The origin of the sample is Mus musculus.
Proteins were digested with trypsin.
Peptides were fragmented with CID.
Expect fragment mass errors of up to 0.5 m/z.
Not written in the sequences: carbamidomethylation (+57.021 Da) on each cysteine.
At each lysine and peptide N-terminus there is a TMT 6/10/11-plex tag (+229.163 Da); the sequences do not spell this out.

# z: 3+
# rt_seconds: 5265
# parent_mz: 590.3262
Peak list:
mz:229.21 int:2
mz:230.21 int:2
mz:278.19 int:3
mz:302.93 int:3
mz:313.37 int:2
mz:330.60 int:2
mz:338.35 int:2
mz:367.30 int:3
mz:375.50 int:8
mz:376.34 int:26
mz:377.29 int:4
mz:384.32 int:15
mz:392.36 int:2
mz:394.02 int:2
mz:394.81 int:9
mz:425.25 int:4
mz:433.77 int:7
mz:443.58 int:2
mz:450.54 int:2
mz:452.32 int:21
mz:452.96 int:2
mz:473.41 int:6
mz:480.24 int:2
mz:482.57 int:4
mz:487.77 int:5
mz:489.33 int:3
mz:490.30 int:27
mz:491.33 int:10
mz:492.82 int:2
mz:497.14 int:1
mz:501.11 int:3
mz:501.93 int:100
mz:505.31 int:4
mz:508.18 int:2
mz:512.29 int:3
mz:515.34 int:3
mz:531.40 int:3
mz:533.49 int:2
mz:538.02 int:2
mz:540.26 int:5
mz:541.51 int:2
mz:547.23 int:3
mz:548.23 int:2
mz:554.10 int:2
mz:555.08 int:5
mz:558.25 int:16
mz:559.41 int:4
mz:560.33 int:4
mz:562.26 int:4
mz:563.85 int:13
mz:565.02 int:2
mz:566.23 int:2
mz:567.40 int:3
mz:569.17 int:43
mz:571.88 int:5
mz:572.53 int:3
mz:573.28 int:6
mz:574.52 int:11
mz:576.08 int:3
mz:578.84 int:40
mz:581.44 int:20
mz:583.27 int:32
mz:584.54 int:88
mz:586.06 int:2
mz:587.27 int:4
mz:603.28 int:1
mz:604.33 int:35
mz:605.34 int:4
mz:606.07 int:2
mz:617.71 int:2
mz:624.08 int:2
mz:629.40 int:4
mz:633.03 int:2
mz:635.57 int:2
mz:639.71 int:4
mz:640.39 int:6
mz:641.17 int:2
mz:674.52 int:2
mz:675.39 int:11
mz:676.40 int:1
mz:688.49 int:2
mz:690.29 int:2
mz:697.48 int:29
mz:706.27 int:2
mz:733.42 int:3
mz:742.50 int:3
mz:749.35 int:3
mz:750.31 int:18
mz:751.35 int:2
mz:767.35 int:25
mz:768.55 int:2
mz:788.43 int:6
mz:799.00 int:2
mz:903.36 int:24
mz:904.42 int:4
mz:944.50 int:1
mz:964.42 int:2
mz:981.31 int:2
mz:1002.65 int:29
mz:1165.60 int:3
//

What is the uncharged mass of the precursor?
Result 1767.957 Da; calc: (m/z − 1.00728) × 3.

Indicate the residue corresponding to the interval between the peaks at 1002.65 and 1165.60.
Subtraction gives 162.95, which matches the residue mass of tyrosine (Y) (163.06).

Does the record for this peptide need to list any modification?
Modifications to report: none.

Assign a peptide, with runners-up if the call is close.
APNYLDVYNNK
Certainty: 0.99

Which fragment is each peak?
| m/z | ion |
|---|---|
| 376.34 | y1 |
| 490.30 | y2 |
| 604.33 | y3 |
| 767.35 | y4 |
| 384.32 | y4²⁺ |
| 433.77 | y5²⁺ |
| 629.40 | y8²⁺ |
| 512.29 | b3 |
| 675.39 | b4 |
| 788.43 | b5 |
| 394.81 | b5²⁺ |
| 903.36 | b6 |
| 452.32 | b6²⁺ |
| 1002.65 | b7 |
| 501.93 | b7²⁺ |
| 1165.60 | b8 |
| 583.27 | b8²⁺ |
| 697.48 | b10²⁺ |
| 749.35 | y4-H2O |
| 750.31 | y4-NH3 |
| 574.52 | b8-H2O²⁺ |
| 584.54 | precursor-H2O³⁺ |
| 377.29 | y1 13C |
| 605.34 | y3 13C |
| 676.40 | b4 13C |
| 751.35 | y4-NH3 13C |
| 768.55 | y4 13C |
| 904.42 | b6 13C |

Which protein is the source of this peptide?
Protein phosphatase 3 catalytic subunit alpha (Ppp3ca, P63328), residues 308 to 318; it is shared, with other genes numbering 2.

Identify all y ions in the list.
y1, y2, y3, y4, y5 and y8.

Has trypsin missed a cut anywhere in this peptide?
No missed cleavages.

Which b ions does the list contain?
b3, b4, b5, b6, b7, b8 and b10.